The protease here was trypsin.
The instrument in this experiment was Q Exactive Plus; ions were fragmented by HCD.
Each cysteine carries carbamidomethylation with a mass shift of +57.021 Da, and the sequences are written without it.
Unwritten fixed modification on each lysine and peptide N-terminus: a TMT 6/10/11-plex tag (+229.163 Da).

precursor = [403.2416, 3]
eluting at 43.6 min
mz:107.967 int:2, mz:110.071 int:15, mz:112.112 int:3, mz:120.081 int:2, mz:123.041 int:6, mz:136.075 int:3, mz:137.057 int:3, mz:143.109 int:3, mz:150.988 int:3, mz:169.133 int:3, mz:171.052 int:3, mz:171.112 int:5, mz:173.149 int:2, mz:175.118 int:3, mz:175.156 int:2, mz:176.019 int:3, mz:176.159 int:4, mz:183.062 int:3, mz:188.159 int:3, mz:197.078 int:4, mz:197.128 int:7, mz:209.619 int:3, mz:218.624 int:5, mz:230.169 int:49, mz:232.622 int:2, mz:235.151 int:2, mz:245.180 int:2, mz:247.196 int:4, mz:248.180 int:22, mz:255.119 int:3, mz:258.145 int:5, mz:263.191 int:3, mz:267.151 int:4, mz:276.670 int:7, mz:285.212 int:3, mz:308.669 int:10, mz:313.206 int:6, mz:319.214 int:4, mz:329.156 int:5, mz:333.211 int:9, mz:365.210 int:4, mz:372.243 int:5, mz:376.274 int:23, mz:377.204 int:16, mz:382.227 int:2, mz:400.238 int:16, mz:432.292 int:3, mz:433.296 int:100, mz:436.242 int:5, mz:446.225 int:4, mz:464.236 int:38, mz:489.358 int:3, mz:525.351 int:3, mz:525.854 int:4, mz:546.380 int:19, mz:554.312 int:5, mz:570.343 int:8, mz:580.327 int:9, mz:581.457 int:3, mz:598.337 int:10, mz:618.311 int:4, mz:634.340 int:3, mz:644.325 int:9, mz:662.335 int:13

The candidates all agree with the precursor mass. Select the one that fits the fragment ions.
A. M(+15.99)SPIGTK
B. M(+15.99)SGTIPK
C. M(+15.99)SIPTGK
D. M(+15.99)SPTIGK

Select D (M(+15.99)SPTIGK).

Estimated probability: 99%
Annotation: 171.11 is internal IG, 230.17 is intact tag, 376.27 is y1, 377.20 is b1, 400.24 is b2-CH4SO, 433.30 is y2, 436.24 is a2, 446.23 is b2-H2O, 464.24 is b2, 546.38 is y3, 598.34 is b4-CH4SO, 634.34 is a4, 644.33 is b4-H2O, 662.34 is b4